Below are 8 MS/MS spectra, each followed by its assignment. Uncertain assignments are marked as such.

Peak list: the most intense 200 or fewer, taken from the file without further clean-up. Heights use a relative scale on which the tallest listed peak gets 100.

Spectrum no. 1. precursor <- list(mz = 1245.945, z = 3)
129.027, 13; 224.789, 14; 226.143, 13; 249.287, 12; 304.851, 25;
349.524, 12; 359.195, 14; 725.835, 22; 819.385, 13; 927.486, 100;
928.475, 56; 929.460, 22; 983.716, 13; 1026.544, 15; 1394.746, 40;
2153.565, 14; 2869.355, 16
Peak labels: 359.20 -> y3, 725.84 -> b12 2+, 927.49 -> y9, 1026.54 -> y10, 1394.75 -> y14
Assignment: MVLDRNPENYFAEVEQATFSPGTLVPGIDVSPDK
Assignment confidence: 60%
Precursor neutral mass: 3734.813 Da

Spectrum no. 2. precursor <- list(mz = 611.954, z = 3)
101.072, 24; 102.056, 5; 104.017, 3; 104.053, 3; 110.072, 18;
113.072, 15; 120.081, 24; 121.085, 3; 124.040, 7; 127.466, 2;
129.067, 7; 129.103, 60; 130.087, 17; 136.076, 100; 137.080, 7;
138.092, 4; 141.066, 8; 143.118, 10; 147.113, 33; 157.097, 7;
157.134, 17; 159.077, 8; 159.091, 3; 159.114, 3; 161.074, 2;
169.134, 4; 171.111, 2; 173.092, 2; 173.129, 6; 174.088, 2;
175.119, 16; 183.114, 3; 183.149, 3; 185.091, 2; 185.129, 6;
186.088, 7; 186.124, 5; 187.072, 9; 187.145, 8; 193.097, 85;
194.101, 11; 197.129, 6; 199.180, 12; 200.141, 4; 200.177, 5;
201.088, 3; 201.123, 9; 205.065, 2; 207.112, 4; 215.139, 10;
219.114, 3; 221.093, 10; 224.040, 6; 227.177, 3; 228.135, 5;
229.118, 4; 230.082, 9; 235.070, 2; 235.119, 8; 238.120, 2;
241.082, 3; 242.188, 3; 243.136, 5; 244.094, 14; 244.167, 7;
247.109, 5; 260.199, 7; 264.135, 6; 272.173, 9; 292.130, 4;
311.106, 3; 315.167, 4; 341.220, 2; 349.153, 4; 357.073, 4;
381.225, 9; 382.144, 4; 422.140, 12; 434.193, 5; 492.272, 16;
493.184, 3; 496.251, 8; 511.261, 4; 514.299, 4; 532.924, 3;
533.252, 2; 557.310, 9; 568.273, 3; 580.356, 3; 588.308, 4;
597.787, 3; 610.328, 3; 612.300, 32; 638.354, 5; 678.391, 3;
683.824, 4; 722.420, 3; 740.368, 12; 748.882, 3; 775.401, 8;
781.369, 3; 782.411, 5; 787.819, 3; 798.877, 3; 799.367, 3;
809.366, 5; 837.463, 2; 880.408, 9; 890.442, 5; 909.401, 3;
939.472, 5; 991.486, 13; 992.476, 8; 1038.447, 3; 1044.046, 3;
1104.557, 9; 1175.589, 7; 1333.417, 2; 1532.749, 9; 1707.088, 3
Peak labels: 101.07 -> imm. Q, 104.05 -> imm. M, 110.07 -> imm. H, 129.10 -> y1-H2O, 130.09 -> y1-NH3, 136.08 -> imm. Y, 137.08 -> imm. Y isotope, 147.11 -> y1, 193.10 -> a2, 194.10 -> a2 isotope, 221.09 -> b2, 242.19 -> y2-H2O, 260.20 -> y2, 349.15 -> b3, 382.14 -> internal YM(ox)A, 496.25 -> y8 2+, 588.31 -> y10 2+, 638.35 -> y5, 775.40 -> y6, 787.82 -> b13 2+, 798.88 -> y13-NH3 2+, 880.41 -> y14-NH3 2+, 890.44 -> y7, 991.49 -> y8, 1104.56 -> y9, 1175.59 -> y10
Assignment: GYQYM(ox)AITDHSQYLK
Assignment confidence: 99%
Formula: C82H120N20O26S
Precursor neutral mass: 1832.840 Da

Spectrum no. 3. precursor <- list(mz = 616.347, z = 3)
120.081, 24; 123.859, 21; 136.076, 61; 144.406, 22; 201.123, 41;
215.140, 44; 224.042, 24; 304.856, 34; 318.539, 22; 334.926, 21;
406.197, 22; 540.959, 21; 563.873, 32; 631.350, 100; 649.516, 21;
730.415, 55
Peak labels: 136.08 -> imm. Y, 201.12 -> internal SL, 215.14 -> a2, 406.20 -> b3, 631.35 -> y6, 730.42 -> y7
Assignment: ELYLLDVASLVANTGIR
Assignment confidence: 60%
Precursor neutral mass: 1846.019 Da

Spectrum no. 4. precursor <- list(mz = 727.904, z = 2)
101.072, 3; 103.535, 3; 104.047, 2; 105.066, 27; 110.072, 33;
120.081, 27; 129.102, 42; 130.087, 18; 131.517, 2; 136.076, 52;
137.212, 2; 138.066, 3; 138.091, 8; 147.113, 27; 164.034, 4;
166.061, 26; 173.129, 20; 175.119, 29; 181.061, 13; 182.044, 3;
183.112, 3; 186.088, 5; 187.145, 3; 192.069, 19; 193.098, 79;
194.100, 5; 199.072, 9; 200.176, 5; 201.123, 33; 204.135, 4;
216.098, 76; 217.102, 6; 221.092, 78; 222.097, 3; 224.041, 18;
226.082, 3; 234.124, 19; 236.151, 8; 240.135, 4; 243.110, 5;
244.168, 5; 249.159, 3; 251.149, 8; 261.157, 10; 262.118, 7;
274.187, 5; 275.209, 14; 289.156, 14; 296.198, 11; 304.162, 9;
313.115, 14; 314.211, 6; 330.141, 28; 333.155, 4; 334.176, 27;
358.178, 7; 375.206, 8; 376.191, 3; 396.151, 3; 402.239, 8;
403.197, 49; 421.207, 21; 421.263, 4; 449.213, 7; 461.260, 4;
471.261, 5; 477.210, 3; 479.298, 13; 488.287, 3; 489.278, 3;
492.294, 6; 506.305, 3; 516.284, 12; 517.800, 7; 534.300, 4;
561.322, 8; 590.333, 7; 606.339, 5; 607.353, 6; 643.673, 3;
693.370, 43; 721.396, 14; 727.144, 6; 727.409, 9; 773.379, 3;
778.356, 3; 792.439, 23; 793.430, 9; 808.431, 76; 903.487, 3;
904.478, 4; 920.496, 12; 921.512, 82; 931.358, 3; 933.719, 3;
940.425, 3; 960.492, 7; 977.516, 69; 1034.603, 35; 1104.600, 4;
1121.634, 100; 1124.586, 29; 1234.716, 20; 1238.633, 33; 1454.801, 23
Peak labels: 101.07 -> imm. Q, 120.08 -> imm. F, 129.10 -> y1-H2O, 130.09 -> y1-NH3, 136.08 -> imm. Y, 147.11 -> y1, 173.13 -> internal IS-CO, 183.11 -> internal IS-H2O, 186.09 -> internal QG, 193.10 -> a2, 194.10 -> a2 isotope, 201.12 -> internal IS, 221.09 -> b2, 222.10 -> b2 isotope, 243.11 -> internal NQ, 275.21 -> y2, 330.14 -> internal SNQ, 333.16 -> internal QGF, 334.18 -> b3, 403.20 -> b4-H2O, 421.21 -> b4, 461.26 -> y8 2+, 479.30 -> y4, 516.28 -> b5-H2O, 517.80 -> y9 2+, 534.30 -> b5, 561.32 -> y10 2+, 590.33 -> y5-NH3, 607.35 -> y5, 721.40 -> y6, 808.43 -> y7, 903.49 -> y8-H2O, 904.48 -> y8-NH3, 921.51 -> y8, 1034.60 -> y9, 1104.60 -> y10-NH3, 1121.63 -> y10, 1234.72 -> y11, 1454.80 -> p
Assignment: GYISLLSNQGFKK
Assignment confidence: 99%
Formula: C67H107N17O19
Precursor neutral mass: 1453.793 Da

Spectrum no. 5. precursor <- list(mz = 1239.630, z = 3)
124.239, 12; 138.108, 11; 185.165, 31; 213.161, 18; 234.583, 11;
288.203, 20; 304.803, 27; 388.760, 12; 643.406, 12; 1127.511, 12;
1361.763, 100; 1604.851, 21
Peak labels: 185.17 -> a2, 213.16 -> b2, 288.20 -> y2, 643.41 -> y5, 1361.76 -> y11
Assignment: LVADDC[+71.0371]VEIRQEDQDTLVGNAPELIEHLLEIR
Assignment confidence: 60%
Precursor neutral mass: 3715.868 Da

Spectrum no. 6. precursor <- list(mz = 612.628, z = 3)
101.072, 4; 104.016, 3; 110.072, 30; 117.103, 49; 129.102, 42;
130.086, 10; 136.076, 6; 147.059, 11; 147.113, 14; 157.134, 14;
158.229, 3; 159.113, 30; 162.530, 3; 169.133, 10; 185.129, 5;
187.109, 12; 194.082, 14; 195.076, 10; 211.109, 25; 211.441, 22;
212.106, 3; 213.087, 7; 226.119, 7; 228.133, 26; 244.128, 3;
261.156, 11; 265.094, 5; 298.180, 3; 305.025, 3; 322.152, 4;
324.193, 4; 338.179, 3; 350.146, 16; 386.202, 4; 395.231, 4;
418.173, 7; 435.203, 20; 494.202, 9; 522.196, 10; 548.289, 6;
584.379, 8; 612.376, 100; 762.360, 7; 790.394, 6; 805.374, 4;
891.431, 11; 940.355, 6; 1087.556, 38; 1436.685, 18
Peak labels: 101.07 -> imm. Q, 110.07 -> imm. H, 129.10 -> y1-H2O, 130.09 -> y1-NH3, 147.11 -> y1, 211.11 -> b2-NH3, 213.09 -> internal DP, 228.13 -> b2, 244.13 -> y2-NH3, 261.16 -> y2, 350.15 -> internal PDH, 418.17 -> y3-NH3, 435.20 -> y3, 548.29 -> y4, 790.39 -> y7, 891.43 -> y8, 1087.56 -> y10, 1436.69 -> y13
Assignment: VQGDPDHPVTAGNIC[+71.0371]NK
Assignment confidence: 90%
Precursor neutral mass: 1834.862 Da

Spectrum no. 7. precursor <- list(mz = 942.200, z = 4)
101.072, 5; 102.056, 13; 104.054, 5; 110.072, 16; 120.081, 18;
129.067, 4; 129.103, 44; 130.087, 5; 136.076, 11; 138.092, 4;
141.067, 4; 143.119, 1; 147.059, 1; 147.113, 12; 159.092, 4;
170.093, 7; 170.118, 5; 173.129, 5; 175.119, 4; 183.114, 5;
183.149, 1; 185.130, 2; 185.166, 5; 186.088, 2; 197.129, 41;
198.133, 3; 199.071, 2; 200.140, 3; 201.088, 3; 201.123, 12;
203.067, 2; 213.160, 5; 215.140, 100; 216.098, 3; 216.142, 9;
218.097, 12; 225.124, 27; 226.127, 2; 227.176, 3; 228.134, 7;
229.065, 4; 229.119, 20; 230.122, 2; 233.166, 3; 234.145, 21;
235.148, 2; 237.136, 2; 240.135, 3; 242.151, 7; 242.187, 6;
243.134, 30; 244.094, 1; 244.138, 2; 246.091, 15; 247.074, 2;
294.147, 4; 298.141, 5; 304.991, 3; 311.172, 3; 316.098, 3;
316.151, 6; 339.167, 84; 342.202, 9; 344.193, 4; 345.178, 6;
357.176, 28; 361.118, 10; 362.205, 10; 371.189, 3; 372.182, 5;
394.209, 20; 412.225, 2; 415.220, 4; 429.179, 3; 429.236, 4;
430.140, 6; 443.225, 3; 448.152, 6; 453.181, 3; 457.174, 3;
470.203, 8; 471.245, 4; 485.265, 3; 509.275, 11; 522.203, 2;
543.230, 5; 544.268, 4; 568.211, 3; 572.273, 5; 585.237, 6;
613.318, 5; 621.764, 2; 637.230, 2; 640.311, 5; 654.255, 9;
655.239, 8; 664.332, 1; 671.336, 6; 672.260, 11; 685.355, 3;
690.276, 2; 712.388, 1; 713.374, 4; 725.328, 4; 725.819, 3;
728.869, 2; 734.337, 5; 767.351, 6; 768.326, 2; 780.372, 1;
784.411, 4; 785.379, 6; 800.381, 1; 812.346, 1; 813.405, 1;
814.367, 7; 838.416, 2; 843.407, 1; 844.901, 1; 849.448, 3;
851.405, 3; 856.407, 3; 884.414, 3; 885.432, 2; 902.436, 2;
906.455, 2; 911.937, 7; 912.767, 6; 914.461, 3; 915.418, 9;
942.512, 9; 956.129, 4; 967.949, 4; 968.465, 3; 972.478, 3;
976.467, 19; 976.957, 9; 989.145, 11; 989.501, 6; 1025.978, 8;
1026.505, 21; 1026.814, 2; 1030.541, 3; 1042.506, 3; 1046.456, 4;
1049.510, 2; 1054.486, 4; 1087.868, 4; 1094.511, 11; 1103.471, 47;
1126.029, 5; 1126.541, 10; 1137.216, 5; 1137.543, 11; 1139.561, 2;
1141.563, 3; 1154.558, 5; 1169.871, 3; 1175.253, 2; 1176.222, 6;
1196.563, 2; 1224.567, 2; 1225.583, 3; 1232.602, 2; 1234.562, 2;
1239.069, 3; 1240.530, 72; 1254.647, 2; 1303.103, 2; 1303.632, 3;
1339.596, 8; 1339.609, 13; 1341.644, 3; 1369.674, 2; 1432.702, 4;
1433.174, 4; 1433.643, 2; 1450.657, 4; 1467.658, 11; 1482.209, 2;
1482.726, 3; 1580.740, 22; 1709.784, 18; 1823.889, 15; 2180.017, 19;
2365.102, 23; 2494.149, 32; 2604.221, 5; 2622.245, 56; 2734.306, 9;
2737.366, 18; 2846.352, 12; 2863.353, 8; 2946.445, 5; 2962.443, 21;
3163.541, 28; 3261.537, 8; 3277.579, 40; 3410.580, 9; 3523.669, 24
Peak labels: 101.07 -> imm. Q, 102.06 -> a1, 104.05 -> imm. M, 110.07 -> imm. H, 120.08 -> imm. F, 129.10 -> y1-H2O, 130.09 -> y1-NH3, 147.11 -> y1, 173.13 -> internal SI-CO, 183.11 -> internal SI-H2O, 185.17 -> internal IV-CO, 186.09 -> internal NA, 200.14 -> internal LN-CO, 201.09 -> internal AE, 201.12 -> internal SI, 203.07 -> internal DS, 213.16 -> internal IV, 215.14 -> a2, 216.10 -> internal QS, 216.14 -> a2 isotope, 218.10 -> internal NM-CO, 225.12 -> b2-H2O, 226.13 -> b2-H2O isotope, 228.13 -> internal LN, 229.12 -> internal VE, 230.12 -> internal VE isotope, 234.15 -> y2, 235.15 -> y2 isotope, 237.14 -> internal VH, 242.15 -> internal IQ, 242.19 -> internal IK, 243.13 -> b2, 244.09 -> internal EN, 244.14 -> b2 isotope, 246.09 -> internal NM, 247.07 -> internal MD, 298.14 -> internal DSI-H2O, 316.15 -> internal DSI, 339.17 -> b3-H2O, 342.20 -> internal IVE, 344.19 -> y3-H2O, 345.18 -> y3-NH3, 357.18 -> b3, 361.12 -> internal NMD, 362.21 -> y3, 415.22 -> internal DSIV, 429.24 -> internal SIVE, 443.23 -> internal KENA, 448.15 -> internal NMDS, 470.20 -> b4-H2O, 471.25 -> internal EVEI, 485.27 -> internal EIEI, 509.28 -> y4, 543.23 -> y9-H2O 2+, 585.24 -> b5-H2O, 640.31 -> y5, 672.26 -> b6-H2O, 690.28 -> b6, 725.33 -> y12-H2O 2+, 725.82 -> y12-NH3 2+, 734.34 -> y12 2+, 785.38 -> b14-NH3 2+, 814.37 -> y6, 884.41 -> b8-H2O, 902.44 -> b8, 911.94 -> y15 2+, 915.42 -> y7, 967.95 -> y16-NH3 2+, 972.48 -> b17 2+, 976.47 -> y16 2+, 1025.98 -> y17 2+, 1046.46 -> y8, 1103.47 -> y9, 1126.03 -> y19 2+, 1126.54 -> b10-H2O, 1137.22 -> y29 3+, 1137.54 -> y29 3+ isotope, 1141.56 -> b20-NH3 2+, 1239.07 -> y21-NH3 2+, 1240.53 -> y10, 1254.65 -> b11-H2O, 1303.10 -> y22-NH3 2+, 1339.60 -> y11, 1432.70 -> y24 2+, 1450.66 -> y12-NH3, 1467.66 -> y12, 1482.21 -> y25 2+, 1580.74 -> y13, 1709.78 -> y14, 2180.02 -> y18, 2365.10 -> y20, 2494.15 -> y21, 2604.22 -> y22-H2O, 2622.25 -> y22, 2846.35 -> y24-H2O, 2946.45 -> y25-NH3, 3163.54 -> y27, 3261.54 -> y28-NH3, 3523.67 -> y30
Assignment: ELNMDSIVEIKENAEVEIEIQVHGMTC[+71.0371]MFQSK
Assignment confidence: 90%
Precursor neutral mass: 3764.771 Da

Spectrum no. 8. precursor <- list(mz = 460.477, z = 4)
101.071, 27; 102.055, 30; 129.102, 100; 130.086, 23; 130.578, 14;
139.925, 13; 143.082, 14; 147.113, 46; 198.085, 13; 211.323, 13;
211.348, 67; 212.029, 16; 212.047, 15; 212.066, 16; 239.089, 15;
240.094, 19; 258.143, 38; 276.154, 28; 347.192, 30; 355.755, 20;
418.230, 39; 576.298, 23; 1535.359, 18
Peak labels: 101.07 -> imm. Q, 102.06 -> imm. E, 129.10 -> y1-H2O, 130.09 -> y1-NH3, 147.11 -> y1, 258.14 -> y2-H2O, 276.15 -> y2, 347.19 -> y3, 418.23 -> y4, 576.30 -> y6
Assignment: KADADRYSVEQSAAAEK
Assignment confidence: 90%
Formula: C76H123N23O30
Precursor neutral mass: 1837.879 Da

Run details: In terms of species, the sample is from Bacillus subtilis subsp. subtilis str. 168. Proteins were subjected to digestion with trypsin. Instrument of acquisition: Q Exactive.